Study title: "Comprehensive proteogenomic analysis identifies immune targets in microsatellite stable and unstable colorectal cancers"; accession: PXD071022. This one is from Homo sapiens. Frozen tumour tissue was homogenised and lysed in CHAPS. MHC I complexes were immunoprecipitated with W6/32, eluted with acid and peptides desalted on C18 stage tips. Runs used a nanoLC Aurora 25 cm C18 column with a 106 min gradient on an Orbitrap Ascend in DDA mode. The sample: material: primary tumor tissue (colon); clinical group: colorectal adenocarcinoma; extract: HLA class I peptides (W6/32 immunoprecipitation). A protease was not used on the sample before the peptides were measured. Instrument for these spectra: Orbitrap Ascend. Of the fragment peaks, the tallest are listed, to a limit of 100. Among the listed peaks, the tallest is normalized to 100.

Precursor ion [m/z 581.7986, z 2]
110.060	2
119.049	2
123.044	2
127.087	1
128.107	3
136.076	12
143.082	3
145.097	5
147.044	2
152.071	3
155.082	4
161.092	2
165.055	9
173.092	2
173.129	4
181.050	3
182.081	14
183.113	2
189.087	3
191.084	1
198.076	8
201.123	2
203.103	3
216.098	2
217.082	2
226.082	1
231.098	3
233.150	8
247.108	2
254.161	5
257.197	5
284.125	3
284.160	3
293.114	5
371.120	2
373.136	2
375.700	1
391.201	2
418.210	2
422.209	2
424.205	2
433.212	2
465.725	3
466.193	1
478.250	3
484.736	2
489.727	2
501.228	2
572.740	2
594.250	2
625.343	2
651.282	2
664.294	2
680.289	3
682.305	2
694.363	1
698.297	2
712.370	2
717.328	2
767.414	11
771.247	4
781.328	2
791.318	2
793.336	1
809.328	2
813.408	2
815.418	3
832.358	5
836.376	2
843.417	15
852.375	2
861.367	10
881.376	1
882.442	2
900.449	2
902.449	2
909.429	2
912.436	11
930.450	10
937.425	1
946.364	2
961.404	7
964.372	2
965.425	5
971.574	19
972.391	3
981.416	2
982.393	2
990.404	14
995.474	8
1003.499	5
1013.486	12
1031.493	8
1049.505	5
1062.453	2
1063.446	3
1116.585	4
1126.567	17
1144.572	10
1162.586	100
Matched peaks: 233.150 [y2 +TL] | 781.328 [y7] | 909.429 [y8 +K] | 254.161 [b2 +RP] | 625.343 [b5 +KEN] | 712.370 [b6 +S] | 843.417 [b7 +M] | 422.209 [b7++] | 930.450 [b8 +S] | 465.725 [b8++] | 1031.493 [b9 +T] | 433.212 [y4-H2O] | 694.363 [b6-H2O] | 912.436 [b8-H2O] | 1013.486 [b9-H2O] | 815.418 [a7] | 902.449 [a8] | 1003.499 [a9] | 1162.586 [p]
ID: RPKENSMSTL, very high
Mods: none
Chemical formula: C47H83N15O17S
Explained intensity: 39%
Bond coverage: 7 of 9
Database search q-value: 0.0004
From protein: E3 ubiquitin-protein ligase MARCHF7 (MARCHF7, Q9H992)
Taxon: Homo sapiens